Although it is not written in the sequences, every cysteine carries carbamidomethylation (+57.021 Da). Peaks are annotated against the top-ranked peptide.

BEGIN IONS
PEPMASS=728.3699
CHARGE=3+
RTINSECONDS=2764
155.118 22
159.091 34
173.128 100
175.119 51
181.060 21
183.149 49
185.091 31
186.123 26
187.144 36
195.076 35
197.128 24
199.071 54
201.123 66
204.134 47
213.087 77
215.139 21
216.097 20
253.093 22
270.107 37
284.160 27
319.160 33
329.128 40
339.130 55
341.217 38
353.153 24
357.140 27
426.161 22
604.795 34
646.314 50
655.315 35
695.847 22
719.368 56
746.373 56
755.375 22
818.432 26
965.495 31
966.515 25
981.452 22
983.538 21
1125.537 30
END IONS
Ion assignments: b2 +TN (216.097), b3 +H (353.153), b9 (981.452), b11++ +LN (604.795), b12++ +T (655.315), b14++ +VT (755.375), y2-H2O (201.123), b2-NH3 (199.071), b12-H2O++ (646.314), b13-H2O++ (695.847), b14-H2O++ (746.373), internal PDG (270.107), internal VSP (284.160), internal SPDG (357.140)
Best candidate: TNHIGHTGYLNTVTVSPDGSL
Estimated probability: 75%
Also possible: other [25%]
Precursor neutral mass: 2182.088 Da

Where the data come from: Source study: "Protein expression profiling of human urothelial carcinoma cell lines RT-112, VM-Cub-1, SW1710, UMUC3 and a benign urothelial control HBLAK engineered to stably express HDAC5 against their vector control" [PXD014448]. The material is from Homo sapiens. Protein cleavage by trypsin. How were the spectra acquired? On Q Exactive, using HCD.